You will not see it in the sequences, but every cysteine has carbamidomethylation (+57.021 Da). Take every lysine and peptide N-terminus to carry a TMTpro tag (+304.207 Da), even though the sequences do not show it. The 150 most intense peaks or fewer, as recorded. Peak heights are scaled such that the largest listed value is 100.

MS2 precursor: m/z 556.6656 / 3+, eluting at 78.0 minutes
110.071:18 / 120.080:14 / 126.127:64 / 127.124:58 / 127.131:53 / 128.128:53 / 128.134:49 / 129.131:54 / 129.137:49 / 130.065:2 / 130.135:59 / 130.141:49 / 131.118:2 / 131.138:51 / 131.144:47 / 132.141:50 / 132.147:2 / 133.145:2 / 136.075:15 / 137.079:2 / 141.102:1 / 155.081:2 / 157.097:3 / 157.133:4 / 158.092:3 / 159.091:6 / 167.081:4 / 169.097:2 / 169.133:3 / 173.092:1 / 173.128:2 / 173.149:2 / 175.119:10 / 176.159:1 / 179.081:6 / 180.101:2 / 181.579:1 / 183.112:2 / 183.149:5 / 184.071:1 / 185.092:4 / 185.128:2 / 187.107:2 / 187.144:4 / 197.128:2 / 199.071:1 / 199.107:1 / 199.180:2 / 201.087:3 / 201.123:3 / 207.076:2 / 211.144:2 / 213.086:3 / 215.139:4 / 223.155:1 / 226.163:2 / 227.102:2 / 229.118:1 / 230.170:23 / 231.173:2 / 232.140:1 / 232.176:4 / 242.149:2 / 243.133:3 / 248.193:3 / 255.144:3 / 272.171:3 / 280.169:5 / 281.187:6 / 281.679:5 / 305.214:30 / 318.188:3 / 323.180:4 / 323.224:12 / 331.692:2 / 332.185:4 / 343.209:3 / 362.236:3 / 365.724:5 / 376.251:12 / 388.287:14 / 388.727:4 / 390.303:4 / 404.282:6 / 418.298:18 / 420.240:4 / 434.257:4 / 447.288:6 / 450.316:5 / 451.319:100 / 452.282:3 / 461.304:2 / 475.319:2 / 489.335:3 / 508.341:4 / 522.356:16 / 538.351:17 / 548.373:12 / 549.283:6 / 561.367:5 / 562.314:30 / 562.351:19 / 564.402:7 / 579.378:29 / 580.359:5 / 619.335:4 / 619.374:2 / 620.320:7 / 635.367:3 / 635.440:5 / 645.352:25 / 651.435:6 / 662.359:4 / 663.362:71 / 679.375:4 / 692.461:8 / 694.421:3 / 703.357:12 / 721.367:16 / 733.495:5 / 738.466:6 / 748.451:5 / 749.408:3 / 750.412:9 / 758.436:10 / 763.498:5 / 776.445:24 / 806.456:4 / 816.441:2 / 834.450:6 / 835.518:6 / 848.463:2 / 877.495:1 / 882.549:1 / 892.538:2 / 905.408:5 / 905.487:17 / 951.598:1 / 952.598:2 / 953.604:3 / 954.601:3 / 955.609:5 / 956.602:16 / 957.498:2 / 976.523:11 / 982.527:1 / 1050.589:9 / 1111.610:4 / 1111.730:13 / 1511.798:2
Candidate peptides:
- AADTIEALQK (confident)
Modifications: only the fixed ones
Monoisotopic mass: 1666.9751 Da
Precursor mass error: -0.1 ppm
Explained intensity: 67%
Observed mass: 1666.975 Da
Stretches of unproven order: none
Marked peaks: 126.127 -> reporter ion, 127.124 -> reporter ion, 127.131 -> reporter ion, 128.128 -> reporter ion, 128.134 -> reporter ion, 129.131 -> reporter ion, 129.137 -> reporter ion, 130.135 -> reporter ion, 130.141 -> reporter ion, 131.138 -> reporter ion, 131.144 -> reporter ion, 132.141 -> reporter ion, 132.147 -> reporter ion, 133.145 -> reporter ion, 157.133 -> internal-AL-CO, 173.092 -> internal-EA-CO, 185.128 -> internal-AL, 187.144 -> internal-TI-CO, 197.128 -> internal-TI-H2O, 201.087 -> internal-EA, 215.139 -> internal-TI, 226.163 -> y_1²⁺, 242.149 -> internal-LQ, 243.133 -> internal-IE, 281.679 -> y_2-NH3²⁺, 305.214 -> cleaved tag, 376.251 -> b_1, 447.288 -> b_2, 451.319 -> y_1, 561.367 -> y_2-H2O, 562.314 -> b_3, 562.351 -> y_2-NH3, 579.378 -> y_2, 635.367 -> a_4, 645.352 -> b_4-H2O, 663.362 -> b_4, 692.461 -> y_3, 748.451 -> a_5, 758.436 -> b_5-H2O, 763.498 -> y_4, 776.445 -> b_5, 877.495 -> a_6, 892.538 -> y_5, 905.487 -> b_6, 976.523 -> b_7

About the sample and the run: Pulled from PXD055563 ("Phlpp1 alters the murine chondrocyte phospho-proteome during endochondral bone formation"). The sample under study is from Mus musculus. The sample: material: chondrocytes; extract: total protein (unenriched); fraction: 02. For digestion, trypsin was used. Acquired on Orbitrap Fusion Lumos.